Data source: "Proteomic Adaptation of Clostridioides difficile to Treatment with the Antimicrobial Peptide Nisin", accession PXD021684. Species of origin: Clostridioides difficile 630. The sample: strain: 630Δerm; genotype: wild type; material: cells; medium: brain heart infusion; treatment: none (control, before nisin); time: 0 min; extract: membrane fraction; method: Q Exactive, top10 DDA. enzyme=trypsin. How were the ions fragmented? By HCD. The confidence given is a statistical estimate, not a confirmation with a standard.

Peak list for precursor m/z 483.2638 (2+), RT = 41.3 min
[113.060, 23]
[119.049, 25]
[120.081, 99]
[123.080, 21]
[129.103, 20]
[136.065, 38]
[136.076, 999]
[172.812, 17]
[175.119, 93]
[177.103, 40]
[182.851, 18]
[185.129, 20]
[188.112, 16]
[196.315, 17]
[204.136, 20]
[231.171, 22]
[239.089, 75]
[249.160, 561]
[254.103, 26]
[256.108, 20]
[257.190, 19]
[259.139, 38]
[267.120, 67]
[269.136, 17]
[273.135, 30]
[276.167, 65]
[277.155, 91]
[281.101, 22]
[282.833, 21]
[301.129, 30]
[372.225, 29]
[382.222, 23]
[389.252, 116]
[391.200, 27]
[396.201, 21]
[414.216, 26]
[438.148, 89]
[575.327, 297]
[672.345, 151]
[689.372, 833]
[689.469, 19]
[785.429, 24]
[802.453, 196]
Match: YLNWITR
Certainty: confident
Mods: none
Theoretical neutral mass: 964.5131 Da
Error: -0.0 ppm
Intensity explained: 82%
Bond coverage: 6 of 6
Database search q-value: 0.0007
Protein: Na(+)/H(+) antiporter (CD630_26691, Q183A2)
Measured neutral mass: 964.513 Da
Peak identities: 136.08: imm Y; 175.12: y1; 249.16: a2; 259.14: y2-17; 273.14: internal-NW-28; 276.17: y2; 277.16: b2; 301.13: internal-NW; 372.23: y3-17; 389.25: y3; 391.20: b3; 414.22: internal-LNW; 575.33: y4; 672.35: b5-18; 689.37: y5; 785.43: y6-17; 802.45: y6